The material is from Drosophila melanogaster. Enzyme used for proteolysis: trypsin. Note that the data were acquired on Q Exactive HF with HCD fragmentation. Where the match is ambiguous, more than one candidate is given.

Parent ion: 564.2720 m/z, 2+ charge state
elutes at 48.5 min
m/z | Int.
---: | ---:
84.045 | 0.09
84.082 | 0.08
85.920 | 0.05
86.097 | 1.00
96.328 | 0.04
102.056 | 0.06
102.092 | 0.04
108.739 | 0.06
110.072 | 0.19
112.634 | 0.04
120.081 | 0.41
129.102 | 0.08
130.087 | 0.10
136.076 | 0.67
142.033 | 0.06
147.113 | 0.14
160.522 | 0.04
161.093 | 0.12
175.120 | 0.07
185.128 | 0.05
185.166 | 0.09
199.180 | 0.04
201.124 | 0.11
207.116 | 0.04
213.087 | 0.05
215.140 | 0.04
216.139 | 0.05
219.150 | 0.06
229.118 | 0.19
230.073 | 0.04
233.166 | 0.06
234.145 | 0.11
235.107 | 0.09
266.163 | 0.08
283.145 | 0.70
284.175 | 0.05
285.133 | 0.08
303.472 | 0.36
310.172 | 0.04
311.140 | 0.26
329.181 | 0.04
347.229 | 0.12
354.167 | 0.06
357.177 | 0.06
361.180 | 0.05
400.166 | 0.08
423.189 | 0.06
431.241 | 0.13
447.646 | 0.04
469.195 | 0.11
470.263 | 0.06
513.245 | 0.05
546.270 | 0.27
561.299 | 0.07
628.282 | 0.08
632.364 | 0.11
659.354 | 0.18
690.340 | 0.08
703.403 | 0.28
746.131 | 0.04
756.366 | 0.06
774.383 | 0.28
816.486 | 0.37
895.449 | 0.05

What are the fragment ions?
147.113 y1 +K, 284.175 y2 +H, 431.241 y3 +F, 546.270 y4 +D, 659.354 y5 +I, 774.383 y6 +D, 354.167 b3 +[-17.0265]-QEL, 469.195 b4 +D, 129.102 y1-H2O, 130.087 y1-NH3, 266.163 y2-H2O, 756.366 y6-H2O, 84.045 a1, 213.087 a2, 400.166 DFH internal, 513.245 IDFH internal, 84.082 K-NH3 immonium, 86.097 L/I immonium, 102.056 E immonium, 110.072 H immonium, 120.081 F immonium

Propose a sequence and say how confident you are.
[-17.0265]-QELDIDFHK
Confidence in the match: 0.99